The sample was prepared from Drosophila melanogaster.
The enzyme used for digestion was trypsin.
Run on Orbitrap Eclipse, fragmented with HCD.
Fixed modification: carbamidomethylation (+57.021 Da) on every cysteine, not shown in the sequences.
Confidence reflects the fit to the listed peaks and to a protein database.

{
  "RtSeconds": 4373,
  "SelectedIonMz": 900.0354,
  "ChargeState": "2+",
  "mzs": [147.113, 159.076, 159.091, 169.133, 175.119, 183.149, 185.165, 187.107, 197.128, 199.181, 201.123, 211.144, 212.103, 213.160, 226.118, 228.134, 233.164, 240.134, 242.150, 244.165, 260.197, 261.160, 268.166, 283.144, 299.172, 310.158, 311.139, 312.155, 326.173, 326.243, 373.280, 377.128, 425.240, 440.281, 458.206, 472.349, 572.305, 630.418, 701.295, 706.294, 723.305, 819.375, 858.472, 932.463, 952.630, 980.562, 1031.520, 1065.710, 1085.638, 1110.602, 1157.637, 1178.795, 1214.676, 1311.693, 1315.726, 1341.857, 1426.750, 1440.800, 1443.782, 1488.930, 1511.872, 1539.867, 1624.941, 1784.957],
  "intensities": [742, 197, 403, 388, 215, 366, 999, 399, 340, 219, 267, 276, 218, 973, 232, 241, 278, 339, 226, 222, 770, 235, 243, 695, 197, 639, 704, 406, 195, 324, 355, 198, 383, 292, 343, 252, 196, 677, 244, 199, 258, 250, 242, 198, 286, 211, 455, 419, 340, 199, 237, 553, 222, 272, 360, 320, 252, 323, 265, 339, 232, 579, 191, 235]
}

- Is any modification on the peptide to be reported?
  No, none to report.

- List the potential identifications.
  1) FYFYLINRPILVLK 0.99

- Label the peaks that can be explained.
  {"260.197": "y2", "147.113": "y1", "311.139": "b2", "283.144": "a2", "1539.867": "b12", "1178.795": "y10", "1065.710": "y9", "458.206": "b3", "1488.930": "y12", "326.243": "internal ILV", "1440.800": "b11", "1341.857": "y11", "952.630": "y8", "472.349": "y4", "1511.872": "a12"}

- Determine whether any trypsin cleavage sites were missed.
  None.

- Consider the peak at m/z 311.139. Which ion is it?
  The identity of the m/z 311.139 peak is b2: the first 2 residues (FY), charge 1+.